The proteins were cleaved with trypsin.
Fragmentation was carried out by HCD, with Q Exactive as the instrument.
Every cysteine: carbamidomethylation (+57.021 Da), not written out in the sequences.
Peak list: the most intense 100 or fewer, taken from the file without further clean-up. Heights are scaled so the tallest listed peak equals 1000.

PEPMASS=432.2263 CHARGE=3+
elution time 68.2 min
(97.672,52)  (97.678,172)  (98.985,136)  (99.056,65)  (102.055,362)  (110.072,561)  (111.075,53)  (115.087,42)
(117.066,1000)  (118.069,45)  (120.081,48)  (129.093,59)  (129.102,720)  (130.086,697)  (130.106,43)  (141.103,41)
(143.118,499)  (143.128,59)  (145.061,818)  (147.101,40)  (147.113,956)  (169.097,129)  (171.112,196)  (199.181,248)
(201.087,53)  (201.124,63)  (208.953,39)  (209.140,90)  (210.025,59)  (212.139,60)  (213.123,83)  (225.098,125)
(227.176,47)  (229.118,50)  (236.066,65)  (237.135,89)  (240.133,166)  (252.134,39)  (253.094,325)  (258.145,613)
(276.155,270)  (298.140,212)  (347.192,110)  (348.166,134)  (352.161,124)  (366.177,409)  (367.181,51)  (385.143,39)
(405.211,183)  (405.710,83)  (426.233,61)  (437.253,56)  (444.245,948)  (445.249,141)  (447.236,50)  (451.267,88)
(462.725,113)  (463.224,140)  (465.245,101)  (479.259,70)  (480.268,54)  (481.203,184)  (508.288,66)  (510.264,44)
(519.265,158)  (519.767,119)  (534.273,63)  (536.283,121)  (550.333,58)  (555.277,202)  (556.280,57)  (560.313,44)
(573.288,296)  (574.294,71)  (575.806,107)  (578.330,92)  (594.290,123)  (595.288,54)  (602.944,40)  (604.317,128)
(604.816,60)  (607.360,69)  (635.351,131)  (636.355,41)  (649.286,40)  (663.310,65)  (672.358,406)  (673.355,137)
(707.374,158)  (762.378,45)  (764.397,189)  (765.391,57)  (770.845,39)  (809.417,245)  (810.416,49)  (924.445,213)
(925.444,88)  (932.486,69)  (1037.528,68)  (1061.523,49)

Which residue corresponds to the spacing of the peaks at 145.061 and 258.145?
A residue mass of 113.084, that of leucine or isoleucine (L/I), matches the observed gap of 113.084.

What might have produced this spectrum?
{"SGLLDHVEPAEK": "99%"}

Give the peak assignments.
a2 (117.066) | y1 (147.113) | y4 (444.245) | b2 (145.061) | y1-H2O (129.102) | y1-NH3 (130.086) | b3 (258.145) | imm(H) (110.072) | int(GL-CO) (143.118) | int(LDH) (366.177) | y6 (672.358) | imm(E) (102.055) | int(DH) (253.094) | y5 (573.288) | y2 (276.155) | int(LL-CO) (199.181) | y7 (809.417) | y8 (924.445) | int(EPA) (298.140) | y5-H2O (555.277) | int(GL) (171.112) | int(DHVE) (481.203) | y7++ (405.211) | b3-H2O (240.133) | y9++ (519.265) | y4 iso1 (445.249) | y6 iso1 (673.355) | int(PA) (169.097) | y11++ (604.317) | int(DH-CO) (225.098) | int(DHV) (352.161) | y9++ iso1 (519.767) | y8++ (462.725) | y3 (347.192) | y10++ (575.806) | int(LDHV) (465.245) | int(HV-CO) (209.140) | int(HV) (237.135) | y8 iso1 (925.444) | y7++ iso1 (405.710) | y5 iso1 (574.294) | int(LLDH) (479.259) | y9 (1037.528) | int(LD-CO) (201.124) | y4-H2O (426.233) | y11++ iso1 (604.816) | y5-H2O iso1 (556.280) | int(AE) (201.087) | imm(H) iso1 (111.075) | int(LDH) iso1 (367.181) | int(LD) (229.118) | y7 iso1 (810.416) | int(LL) (227.176) | a2 iso1 (118.069) | b10++ (510.264) | y1-H2O iso1 (130.106) | int(PA-CO) (141.103)

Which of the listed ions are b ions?
b2, b3 and b10.

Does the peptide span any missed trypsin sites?
None present.

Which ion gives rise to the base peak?
Peak m/z 117.066 -> a2: the first 2 residues (SG), charge 1+, minus CO.